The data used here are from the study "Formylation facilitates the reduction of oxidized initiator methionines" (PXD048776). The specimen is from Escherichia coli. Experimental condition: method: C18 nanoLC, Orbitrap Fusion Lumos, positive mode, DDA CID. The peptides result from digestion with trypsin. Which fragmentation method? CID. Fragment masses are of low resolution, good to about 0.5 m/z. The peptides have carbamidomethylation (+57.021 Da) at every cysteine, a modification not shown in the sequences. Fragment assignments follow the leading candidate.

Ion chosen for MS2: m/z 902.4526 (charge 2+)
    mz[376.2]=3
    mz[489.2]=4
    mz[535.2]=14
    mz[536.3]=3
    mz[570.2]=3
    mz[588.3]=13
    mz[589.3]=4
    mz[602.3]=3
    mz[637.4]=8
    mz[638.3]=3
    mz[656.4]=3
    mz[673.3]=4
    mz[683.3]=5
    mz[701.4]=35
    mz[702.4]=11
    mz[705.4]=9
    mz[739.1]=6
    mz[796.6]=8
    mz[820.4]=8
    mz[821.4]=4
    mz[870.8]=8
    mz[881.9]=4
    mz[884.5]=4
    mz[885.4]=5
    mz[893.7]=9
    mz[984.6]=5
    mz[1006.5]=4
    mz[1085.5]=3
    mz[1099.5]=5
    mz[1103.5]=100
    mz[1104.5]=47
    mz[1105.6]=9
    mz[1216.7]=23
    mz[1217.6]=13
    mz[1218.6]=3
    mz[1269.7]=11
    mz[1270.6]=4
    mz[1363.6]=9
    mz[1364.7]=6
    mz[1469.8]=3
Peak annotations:
535.2  y4
705.4  y6 +GL
820.4  y7 +D
1006.5  y9 +GE
1103.5  y10 +P
1216.7  y11 +L
1363.6  y12 +M[Oxidation]
739.1  y13²⁺ +L
796.6  y14²⁺ +D
588.3  b5
701.4  b6 +L
984.6  b9 +PGE
1099.5  b10 +D
1269.7  b12 +GL
1469.8  b14 +SI
1085.5  y10-H2O
570.2  b5-H2O
683.3  b6-H2O
893.7  prec-H2O²⁺
536.3  y4 iso1
589.3  b5 iso1
702.4  b6 iso1
821.4  y7 iso1
1104.5  y10 iso1
1217.6  y11 iso1
1270.6  b12 iso1
1364.7  y12 iso1
Ranking: {"VLDLM[Oxidation]LPGEDGLSICR": "very high"}
Molecular formula: C76H130N20O26S2
Backbone bonds with an ion: 10 of 15
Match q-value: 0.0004
Protein match: DNA-binding dual transcriptional regulator OmpR (ompR, P0AA18)
Residues: 53-68
Specificity: one end was not made by the enzyme